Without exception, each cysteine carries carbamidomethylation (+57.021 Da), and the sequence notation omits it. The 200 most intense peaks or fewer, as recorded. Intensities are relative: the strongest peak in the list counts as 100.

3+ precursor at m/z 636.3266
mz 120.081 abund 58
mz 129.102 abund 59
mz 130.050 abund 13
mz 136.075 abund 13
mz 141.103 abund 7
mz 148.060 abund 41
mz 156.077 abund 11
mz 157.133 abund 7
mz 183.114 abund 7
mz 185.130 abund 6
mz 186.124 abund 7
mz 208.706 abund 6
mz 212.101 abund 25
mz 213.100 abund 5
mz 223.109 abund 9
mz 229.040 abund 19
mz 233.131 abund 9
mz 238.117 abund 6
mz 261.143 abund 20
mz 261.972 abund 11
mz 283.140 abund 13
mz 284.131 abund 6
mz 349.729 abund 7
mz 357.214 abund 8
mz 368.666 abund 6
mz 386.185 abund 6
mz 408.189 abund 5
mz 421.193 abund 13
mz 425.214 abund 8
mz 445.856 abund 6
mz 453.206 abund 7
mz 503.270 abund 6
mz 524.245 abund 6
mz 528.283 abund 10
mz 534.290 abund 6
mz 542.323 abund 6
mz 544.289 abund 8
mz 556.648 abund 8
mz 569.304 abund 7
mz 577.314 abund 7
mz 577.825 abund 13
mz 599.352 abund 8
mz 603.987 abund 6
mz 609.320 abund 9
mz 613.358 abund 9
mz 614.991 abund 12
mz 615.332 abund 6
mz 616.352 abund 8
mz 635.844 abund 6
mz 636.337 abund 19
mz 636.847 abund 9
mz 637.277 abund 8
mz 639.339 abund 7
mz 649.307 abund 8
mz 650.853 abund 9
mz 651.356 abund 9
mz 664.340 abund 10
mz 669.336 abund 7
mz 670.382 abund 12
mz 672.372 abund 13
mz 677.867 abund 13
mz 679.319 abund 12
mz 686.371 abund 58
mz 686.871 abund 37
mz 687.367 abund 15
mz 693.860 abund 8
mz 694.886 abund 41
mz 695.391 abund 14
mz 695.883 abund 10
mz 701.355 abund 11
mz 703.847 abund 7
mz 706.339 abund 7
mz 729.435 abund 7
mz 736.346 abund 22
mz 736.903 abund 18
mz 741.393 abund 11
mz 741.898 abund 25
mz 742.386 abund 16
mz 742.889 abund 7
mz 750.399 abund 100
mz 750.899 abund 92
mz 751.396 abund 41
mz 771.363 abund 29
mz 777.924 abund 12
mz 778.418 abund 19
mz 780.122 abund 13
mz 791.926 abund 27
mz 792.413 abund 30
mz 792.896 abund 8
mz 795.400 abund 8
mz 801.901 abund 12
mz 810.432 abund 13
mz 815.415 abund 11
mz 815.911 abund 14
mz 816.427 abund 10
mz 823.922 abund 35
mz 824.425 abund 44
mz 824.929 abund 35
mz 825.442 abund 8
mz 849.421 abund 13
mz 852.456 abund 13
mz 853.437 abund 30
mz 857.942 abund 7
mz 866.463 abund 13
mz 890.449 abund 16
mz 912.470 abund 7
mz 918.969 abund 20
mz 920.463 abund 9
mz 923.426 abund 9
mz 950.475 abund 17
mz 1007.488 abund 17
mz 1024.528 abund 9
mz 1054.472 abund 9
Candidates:
1. KLDGNQDLIRFAQM(ox)LE - near certain, 99%
Mods: oxidation on M14 | Molecular formula: C82H135N23O27S | Theoretical neutral mass: 1905.9618 Da | Explained intensity: 44% | Backbone bonds with an ion: 9 of 15 | From protein: Isocitrate dehydrogenase [NADP], mitochondrial (IDH2, P48735) | Location: 384-399 | Species: Homo sapiens
Identified fragments: y1 at 148.060, y2 at 261.143, b3 at 357.214, b5 at 528.283, b7 at 771.363, b7 2+ at 386.185, b10 2+ at 577.314, b11 2+ at 650.853, b12 2+ at 686.371, b13 2+ at 750.399, b14 2+ at 823.922, y1-H2O at 130.050, y6-H2O at 736.346, y8-H2O 2+ at 503.270, b12-NH3 2+ at 677.867, b13-H2O 2+ at 741.393, b13-NH3 2+ at 741.898, b14-NH3 2+ at 815.415, precursor-CH4SO 3+ at 614.991, imm. F at 120.081, b11 2+ isotope at 651.356, b12 2+ isotope at 686.871, b12 2+ 2nd isotope at 687.367, b13 2+ isotope at 750.899, b13 2+ 2nd isotope at 751.396, b14-NH3 2+ isotope at 815.911, b14 2+ isotope at 824.425, b14 2+ 2nd isotope at 824.929

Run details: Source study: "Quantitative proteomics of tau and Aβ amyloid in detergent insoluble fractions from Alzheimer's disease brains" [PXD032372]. Sample species: Homo sapiens. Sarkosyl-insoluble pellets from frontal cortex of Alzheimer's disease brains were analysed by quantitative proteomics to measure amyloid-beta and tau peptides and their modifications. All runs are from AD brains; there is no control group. Experimental condition: material: frontal cortex; clinical group: Alzheimer's disease. The proteins underwent Lys-N digestion. The instrument was Orbitrap Eclipse, and the fragmentation method was HCD.